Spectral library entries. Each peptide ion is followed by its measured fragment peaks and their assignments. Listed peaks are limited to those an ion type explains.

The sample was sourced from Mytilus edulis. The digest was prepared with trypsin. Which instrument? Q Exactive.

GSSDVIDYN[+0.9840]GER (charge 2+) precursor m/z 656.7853
• 117.0655:8 (a2)
• 127.0501:2 (b2-H2O)
• 136.0748:2 (Y immonium)
• 145.0603:27 (b2)
• 157.0598:6 (internal SS-H2O)
• 158.0916:3 (y1-NH3)
• 159.0753:2 (internal GE-CO)
• 169.0602:1 (internal GE-H2O)
• 175.0704:3 (internal SS)
• 175.1184:22 (y1)
• 185.0547:2 (internal SD-H2O)
• 187.0706:2 (internal GE)
• 187.1068:10 (internal DV-CO)
• 203.0656:10 (internal SD)
• 214.0812:15 (b3-H2O)
• 215.1018:3 (internal DV)
• 229.1170:3 (internal ID)
• 272.0866:7 (internal SSD-H2O)
• 290.0968:5 (internal SSD)
• 302.0997:2 (internal N[+0.9840]GE)
• 304.1609:3 (y2)
• 329.1080:27 (b4-H2O)
• 343.1673:2 (y3-H2O)
• 344.1545:5 (y3-NH3)
• 347.1187:32 (b4)
• 361.1817:86 (y3)
• 418.1914:14 (a5)
• 428.1762:15 (b5-H2O)
• 446.1855:14 (b5)
• 458.1978:6 (y4-H2O)
• 459.1850:9 (y4-NH3)
• 476.2089:36 (y4)
• 622.2471:5 (y5-NH3)
• 639.2711:89 (y5)
• 736.2805:2 (y6-H2O)
• 737.2677:5 (y6-NH3)
• 754.2983:86 (y6)
• 849.3738:2 (y7-H2O)
• 867.3812:100 (y7)
• 966.4470:23 (y8)
• 1168.5015:6 (y10)
Chance of being right: 99%